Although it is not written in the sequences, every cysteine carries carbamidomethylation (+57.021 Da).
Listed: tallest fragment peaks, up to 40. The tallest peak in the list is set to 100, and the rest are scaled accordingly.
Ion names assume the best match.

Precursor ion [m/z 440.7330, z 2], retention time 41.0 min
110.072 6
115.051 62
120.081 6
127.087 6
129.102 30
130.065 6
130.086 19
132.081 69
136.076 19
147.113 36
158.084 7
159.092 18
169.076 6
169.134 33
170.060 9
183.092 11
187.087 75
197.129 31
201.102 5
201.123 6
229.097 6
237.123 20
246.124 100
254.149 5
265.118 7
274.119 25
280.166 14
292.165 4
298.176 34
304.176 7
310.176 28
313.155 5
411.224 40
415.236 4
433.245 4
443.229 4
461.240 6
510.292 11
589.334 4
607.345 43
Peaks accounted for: y1+ (147.113), y2+ (310.176), y3+ (411.224), y4+ (510.292), y5+ (607.345), y5++ (304.176), b2+ (274.119), y1-H2O+ (129.102), y1-NH3+ (130.086), y2-H2O+ (292.165), y5-H2O+ (589.334), a2+ (246.124), internal PV-CO (169.134), internal PV (197.129), internal VT (201.123), internal TY-CO (237.123), internal TY (265.118), internal PVT-H2O (280.166), internal PVT (298.176), internal PVTY (461.240), imm Y (136.076), imm W (159.092)
Peptide call: SWPVTYK (firm, 99%)
Chemical formula: C43H61N9O11
Theoretical neutral mass: 879.4491 Da
Error: +2.7 ppm
Backbone bonds with an ion: 5 of 6
Protein match: Ig mu chain C region (IGHM, A0A3Q2H908)
Protein positions: 298-304
Precursor neutral mass: 879.451 Da
Specificity: one end was not made by the enzyme
Order taken from the database: S1-W2

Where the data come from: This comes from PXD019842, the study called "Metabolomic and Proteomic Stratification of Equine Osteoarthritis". Origin (species): Equus caballus. Recorded for this sample: material: synovial fluid; extract: ProteoMiner depleted. Protease for the digest: trypsin. Note that the instrument was Q Exactive.